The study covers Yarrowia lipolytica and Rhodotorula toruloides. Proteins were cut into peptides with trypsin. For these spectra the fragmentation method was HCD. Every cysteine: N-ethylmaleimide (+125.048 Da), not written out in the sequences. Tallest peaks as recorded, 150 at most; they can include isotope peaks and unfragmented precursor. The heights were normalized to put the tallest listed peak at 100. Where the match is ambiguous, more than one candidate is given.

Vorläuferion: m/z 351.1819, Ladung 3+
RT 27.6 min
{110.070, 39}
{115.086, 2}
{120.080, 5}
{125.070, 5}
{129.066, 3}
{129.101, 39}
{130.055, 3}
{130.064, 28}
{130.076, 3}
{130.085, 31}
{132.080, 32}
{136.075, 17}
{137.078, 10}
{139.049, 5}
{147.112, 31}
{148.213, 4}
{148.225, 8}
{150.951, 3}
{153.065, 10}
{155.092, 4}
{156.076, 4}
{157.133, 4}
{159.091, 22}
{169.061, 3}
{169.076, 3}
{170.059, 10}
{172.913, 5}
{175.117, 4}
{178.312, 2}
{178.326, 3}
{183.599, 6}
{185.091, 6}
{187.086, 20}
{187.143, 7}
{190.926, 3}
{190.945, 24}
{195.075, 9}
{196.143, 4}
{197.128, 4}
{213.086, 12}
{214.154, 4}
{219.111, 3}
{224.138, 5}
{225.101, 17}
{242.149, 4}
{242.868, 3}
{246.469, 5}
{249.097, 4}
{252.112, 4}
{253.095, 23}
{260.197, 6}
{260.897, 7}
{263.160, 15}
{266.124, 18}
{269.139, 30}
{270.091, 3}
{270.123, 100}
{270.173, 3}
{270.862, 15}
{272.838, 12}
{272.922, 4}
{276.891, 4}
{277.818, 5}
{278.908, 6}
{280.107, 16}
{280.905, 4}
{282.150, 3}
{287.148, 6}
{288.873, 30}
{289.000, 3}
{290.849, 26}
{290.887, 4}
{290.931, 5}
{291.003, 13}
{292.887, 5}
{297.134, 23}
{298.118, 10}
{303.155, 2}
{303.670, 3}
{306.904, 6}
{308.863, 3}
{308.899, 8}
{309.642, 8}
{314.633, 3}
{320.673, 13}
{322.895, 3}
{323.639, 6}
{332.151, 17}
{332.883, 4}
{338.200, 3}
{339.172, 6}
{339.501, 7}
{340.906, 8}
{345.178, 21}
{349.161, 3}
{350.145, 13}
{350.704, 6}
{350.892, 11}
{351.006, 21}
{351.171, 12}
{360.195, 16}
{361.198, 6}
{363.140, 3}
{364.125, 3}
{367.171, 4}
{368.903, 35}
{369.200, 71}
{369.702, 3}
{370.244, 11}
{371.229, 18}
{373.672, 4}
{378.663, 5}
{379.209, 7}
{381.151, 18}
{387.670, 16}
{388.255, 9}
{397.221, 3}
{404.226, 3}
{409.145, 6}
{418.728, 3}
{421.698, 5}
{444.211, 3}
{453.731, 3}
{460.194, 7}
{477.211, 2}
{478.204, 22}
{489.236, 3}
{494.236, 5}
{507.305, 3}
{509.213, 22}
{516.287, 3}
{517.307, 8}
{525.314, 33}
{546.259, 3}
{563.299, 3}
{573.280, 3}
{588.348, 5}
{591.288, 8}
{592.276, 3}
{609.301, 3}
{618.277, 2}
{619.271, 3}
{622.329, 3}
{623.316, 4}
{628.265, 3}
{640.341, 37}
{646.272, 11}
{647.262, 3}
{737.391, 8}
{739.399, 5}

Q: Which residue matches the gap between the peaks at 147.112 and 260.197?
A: Spacing 113.085 -> leucine or isoleucine (L/I), residue mass 113.084.

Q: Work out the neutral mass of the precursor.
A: 1050.524 Da, where the mass equals 3 times (m/z − 1.00728).

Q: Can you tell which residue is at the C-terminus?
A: K, that is, lysine.

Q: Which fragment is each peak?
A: 147.112: y1; 260.197: y2; 388.255: y3; 525.314: y4; 263.160: y4(2+); 640.341: y5; 320.673: y5(2+); 737.391: y6; 369.200: y6(2+); 246.469: y6(3+); 129.101: y1-18; 130.085: y1-17; 370.244: y3-18; 371.229: y3-17; 507.305: y4-18; 622.329: y5-18; 623.316: y5-17; 360.195: y6-18(2+); 453.731: y7-17(2+); 297.134: b2-18; 298.118: b2-17; 509.213: b4-18; 646.272: b5-18; 647.262: b5-17; 323.639: b5-18(2+); 387.670: b6-18(2+); 444.211: b7-18(2+); 287.148: a2; 345.178: precursor-18(3+); 350.145: internal PDH; 379.209: internal HQL; 381.151: internal DHQ; 478.204: internal PDHQ; 494.236: internal DHQL; 591.288: internal PDHQL; 110.070: imm(H); 159.091: imm(W); 369.702: y6(2+) iso1

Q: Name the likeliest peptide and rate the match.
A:
1. QWPDHQLK 0.99